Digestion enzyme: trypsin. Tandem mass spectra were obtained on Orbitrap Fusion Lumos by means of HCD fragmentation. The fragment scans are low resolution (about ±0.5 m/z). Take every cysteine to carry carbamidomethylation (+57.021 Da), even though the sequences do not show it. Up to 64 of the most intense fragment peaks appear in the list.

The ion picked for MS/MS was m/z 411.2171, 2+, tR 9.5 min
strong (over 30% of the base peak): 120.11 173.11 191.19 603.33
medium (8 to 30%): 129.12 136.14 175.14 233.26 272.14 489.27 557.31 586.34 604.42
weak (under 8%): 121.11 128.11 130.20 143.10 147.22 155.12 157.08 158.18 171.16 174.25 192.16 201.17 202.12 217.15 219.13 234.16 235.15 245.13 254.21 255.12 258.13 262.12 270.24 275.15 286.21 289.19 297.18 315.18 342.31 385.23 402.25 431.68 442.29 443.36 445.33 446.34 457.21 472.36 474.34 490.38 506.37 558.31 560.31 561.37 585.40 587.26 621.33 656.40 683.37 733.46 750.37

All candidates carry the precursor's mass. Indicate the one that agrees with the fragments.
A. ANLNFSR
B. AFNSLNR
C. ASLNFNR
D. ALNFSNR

B. Match counts for b and y ions: 4 for A, 8 for B, 5 for C and 5 for D.

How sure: 99%
What each peak is: 120.11 = imm(F); 157.08 = y1-H2O; 175.14 = y1; 191.19 = a2; 201.17 = b2-H2O; 219.13 = b2; 272.14 = y2-NH3; 289.19 = y2; 315.18 = b3-H2O; 385.23 = y3-NH3; 489.27 = y4; 490.38 = y4 iso1; 585.40 = y5-H2O; 586.34 = y5-NH3; 587.26 = y5-NH3 iso1; 603.33 = y5; 604.42 = y5 iso1; 750.37 = y6